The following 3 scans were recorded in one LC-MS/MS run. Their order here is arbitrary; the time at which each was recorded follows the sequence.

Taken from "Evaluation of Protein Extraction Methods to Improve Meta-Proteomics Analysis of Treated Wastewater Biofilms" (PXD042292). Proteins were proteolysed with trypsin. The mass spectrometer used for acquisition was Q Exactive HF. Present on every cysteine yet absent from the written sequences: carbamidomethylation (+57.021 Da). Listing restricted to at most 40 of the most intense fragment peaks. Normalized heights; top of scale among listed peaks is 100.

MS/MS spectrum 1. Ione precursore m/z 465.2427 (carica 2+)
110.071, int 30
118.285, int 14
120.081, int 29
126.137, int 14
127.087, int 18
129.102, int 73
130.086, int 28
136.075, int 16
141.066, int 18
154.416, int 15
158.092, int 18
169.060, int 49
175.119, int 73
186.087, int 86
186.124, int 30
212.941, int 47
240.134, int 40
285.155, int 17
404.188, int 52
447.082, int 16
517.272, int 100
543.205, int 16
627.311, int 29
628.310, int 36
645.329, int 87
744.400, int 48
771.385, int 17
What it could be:
1) ANVQLNDR (99%)
Explained peaks: a2 at 158.09, b2-NH3 at 169.06, y1 at 175.12, b2 at 186.09, b3 at 285.16, y3 at 404.19, y4 at 517.27, y5-NH3 at 628.31, y5 at 645.33, y6 at 744.40
Retention time: 21.1 min

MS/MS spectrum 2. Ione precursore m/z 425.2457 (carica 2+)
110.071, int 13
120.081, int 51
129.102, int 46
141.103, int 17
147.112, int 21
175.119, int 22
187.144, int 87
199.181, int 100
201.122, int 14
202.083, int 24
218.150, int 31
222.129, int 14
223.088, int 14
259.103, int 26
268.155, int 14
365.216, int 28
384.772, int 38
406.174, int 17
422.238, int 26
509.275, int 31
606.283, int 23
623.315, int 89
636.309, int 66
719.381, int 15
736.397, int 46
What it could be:
1) ILNSGFAK (99%)
Explained peaks: immonium F at 120.08, y1-H2O at 129.10, y1 at 147.11, a2 at 199.18, y2-NH3 at 201.12, int NS at 202.08, y2 at 218.15, int NSG at 259.10, y3 at 365.22, int NSGF at 406.17, y4 at 422.24, y5 at 509.28, y6-NH3 at 606.28, y6 at 623.32, y7 at 736.40
Retention time: 30.9 min

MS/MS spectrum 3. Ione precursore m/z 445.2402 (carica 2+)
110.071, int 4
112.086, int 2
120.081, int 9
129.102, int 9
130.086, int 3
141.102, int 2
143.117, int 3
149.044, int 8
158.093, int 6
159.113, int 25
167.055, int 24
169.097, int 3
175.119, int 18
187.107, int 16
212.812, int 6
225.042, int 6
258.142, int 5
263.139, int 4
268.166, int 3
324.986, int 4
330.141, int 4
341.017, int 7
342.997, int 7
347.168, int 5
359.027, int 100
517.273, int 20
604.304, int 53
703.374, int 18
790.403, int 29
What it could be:
1) VSVSGLGDR (99%)
Explained peaks: immonium R-NH3 at 112.09, y1-NH3 at 158.09, a2 at 159.11, b2-H2O at 169.10, y1 at 175.12, b2 at 187.11, int SGL at 258.14, b3-H2O at 268.17, y3-NH3 at 330.14, y3 at 347.17, y5 at 517.27, y6 at 604.30, y7 at 703.37, y8 at 790.40
Retention time: 29.5 min